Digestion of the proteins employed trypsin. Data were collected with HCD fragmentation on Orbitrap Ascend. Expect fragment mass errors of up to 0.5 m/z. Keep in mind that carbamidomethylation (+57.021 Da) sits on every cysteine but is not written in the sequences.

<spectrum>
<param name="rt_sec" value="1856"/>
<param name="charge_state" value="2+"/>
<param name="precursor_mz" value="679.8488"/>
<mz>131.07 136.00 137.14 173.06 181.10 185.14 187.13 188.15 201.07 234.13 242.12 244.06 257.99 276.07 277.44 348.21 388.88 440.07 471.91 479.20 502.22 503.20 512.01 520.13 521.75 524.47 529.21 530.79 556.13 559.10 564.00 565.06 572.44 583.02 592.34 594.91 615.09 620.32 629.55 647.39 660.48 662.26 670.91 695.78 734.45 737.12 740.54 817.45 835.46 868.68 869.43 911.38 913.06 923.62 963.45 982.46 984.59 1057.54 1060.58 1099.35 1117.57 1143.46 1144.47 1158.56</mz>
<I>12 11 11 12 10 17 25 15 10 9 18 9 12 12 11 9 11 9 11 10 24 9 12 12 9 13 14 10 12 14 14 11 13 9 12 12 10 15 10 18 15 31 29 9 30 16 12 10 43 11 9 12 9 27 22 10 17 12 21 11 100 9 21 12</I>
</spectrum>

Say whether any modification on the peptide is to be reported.
Yes. On the peptide: a heavy SILAC label on R12.

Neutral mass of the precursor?
Take the m/z, subtract 1.00728, multiply what remains by 2, and you get 1357.683 Da.

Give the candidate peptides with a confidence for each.
LQGPQTSAEVYR(+10)
Assignment confidence: 99%
Next best: none

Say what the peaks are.
imm. Y 136.00
y1 185.14
b2 242.12
y2 348.21
b5 524.47
y9^2+ 530.79
y5 647.39
prec-H2O^2+ 670.91
y6 734.45
y7-H2O 817.45
y7 835.46
y8 963.45
y9 1060.58
y10 1117.57

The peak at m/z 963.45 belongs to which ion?
m/z 963.45 = y8; the last 8 residues (QTSAEVYR), charge 1+.

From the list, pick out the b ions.
b2 and b5.

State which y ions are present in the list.
y1, y2, y5, y6, y7, y8, y9 and y10.